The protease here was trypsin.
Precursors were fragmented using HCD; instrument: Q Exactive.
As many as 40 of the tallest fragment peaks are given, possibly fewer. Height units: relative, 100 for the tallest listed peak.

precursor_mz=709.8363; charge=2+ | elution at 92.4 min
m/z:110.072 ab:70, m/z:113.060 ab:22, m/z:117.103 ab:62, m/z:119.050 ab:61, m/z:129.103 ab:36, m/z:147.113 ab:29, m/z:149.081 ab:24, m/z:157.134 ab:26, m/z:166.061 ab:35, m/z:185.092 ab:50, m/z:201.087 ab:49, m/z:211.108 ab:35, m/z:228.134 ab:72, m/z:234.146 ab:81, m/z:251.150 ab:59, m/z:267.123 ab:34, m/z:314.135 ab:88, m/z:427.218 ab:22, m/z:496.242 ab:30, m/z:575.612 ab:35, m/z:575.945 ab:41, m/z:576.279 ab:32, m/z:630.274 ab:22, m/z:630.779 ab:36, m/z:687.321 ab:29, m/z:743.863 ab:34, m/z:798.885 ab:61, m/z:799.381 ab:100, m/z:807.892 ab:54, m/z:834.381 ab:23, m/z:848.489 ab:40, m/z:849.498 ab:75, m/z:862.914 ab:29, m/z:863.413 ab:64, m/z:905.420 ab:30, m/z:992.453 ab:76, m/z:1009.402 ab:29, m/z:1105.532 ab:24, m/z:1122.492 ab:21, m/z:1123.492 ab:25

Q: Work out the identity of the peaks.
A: 147.113 [y(1)], 834.381 [y(7)], 905.420 [y(8)], 992.453 [y(9)], 1105.532 [y(10)], 185.092 [b(2)], 314.135 [b(3)], 427.218 [b(4)], 129.103 [y(1)-18], 687.321 [y(6)-18], 496.242 [b(5)-18]

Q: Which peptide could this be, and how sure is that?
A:
* [Acetyl]-AAELSAEEEQATK (99%)

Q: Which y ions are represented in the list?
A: y1, y7, y8, y9 and y10.

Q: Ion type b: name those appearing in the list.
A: b2, b3 and b4.